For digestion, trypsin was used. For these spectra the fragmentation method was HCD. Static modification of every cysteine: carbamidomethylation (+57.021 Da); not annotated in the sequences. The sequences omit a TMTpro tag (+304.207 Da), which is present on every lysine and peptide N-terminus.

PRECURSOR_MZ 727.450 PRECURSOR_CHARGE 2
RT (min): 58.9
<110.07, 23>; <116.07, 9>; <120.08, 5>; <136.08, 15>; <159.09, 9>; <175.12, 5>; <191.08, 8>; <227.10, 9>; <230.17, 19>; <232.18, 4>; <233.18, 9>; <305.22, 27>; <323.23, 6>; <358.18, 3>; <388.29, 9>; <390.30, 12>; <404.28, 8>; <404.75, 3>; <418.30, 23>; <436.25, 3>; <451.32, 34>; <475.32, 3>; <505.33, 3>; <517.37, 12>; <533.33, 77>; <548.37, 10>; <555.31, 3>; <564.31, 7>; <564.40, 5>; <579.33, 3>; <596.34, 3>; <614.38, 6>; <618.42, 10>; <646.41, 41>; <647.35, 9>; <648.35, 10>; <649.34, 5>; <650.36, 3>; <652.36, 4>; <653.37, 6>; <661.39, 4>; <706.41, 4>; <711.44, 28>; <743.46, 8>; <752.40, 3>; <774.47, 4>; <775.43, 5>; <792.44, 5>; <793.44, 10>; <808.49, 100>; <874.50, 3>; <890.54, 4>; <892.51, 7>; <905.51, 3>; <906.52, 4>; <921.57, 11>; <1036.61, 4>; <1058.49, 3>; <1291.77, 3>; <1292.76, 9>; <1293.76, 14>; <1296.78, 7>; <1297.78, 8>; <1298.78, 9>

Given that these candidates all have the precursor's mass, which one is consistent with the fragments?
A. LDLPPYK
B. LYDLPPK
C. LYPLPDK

Option: A; peptide: LDLPPYK. Matching b and y ions: 11 for A, 5 for B and 3 for C.

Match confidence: high
Peak labels:
808.49  y(4)
533.33  b(2)
646.41  b(3)
451.32  y(1)
711.44  y(3)
305.22  whole tag
418.30  b(1)
136.08  Y immonium
390.30  a(1)
921.57  y(5)
618.42  a(3)
743.46  b(4)
614.38  y(2)
1036.61  y(6)
505.33  a(2)
358.18  internal PPY
404.75  y(4)(2+)